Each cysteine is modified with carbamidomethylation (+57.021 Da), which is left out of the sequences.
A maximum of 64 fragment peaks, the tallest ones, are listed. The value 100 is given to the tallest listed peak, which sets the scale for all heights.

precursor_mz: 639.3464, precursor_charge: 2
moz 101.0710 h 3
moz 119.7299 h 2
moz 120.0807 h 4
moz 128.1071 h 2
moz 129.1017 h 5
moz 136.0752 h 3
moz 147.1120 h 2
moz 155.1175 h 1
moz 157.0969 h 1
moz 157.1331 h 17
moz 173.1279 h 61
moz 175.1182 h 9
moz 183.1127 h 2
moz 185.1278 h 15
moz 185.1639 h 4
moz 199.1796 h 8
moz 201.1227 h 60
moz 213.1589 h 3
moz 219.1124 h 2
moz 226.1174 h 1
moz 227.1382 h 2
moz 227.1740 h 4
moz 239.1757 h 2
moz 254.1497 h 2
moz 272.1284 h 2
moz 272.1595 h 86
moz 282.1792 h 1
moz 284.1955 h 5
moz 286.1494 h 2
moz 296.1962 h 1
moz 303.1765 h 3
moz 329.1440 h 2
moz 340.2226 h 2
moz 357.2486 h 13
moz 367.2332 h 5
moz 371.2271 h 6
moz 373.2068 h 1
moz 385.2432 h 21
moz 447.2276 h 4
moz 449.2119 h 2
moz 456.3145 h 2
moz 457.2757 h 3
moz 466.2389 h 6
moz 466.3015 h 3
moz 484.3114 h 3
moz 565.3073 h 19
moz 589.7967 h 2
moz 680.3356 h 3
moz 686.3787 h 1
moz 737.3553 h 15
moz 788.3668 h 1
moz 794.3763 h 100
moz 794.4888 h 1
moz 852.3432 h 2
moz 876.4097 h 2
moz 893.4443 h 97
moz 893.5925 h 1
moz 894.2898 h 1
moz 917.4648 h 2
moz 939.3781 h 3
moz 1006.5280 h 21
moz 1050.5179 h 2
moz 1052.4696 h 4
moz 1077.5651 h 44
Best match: TVAIVGGDVYQR
Confidence: near certain, 99%
Modifications: none; Molecular formula: C56H92N16O18; Matched intensity: 90%; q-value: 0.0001; Taxon: Marchantia polymorpha
Identified fragments: y1 = 175.12; y2 = 303.18; y3 = 466.24; y4 = 565.31; y5 = 680.34; y6 = 737.36; y7 = 794.38; y8 = 893.44; y8²⁺ = 447.23; y9 = 1006.53; y10 = 1077.57; b2 = 201.12; b3 = 272.16; b4 = 385.24; b5 = 484.31; y2-NH3 = 286.15; y3-NH3 = 449.21; y8-NH3 = 876.41; b2-H2O = 183.11; b3-H2O = 254.15; b4-H2O = 367.23; b5-H2O = 466.30; a2 = 173.13; a4 = 357.25; a5 = 456.31; internal-VG-CO = 129.10; internal-VG = 157.10; internal-AI-CO = 157.13; internal-AI = 185.13; internal-IV-CO = 185.16; internal-IV = 213.16; internal-VAI = 284.20; internal-VGGD = 329.14; immonium Q = 101.07; immonium Y = 136.08

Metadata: Sample species: Marchantia polymorpha. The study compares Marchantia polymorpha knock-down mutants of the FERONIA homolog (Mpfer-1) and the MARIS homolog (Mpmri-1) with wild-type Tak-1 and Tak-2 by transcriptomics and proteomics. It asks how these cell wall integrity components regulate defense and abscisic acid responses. The proteins had been digested by trypsin. Run on Q Exactive Plus, fragmented with HCD.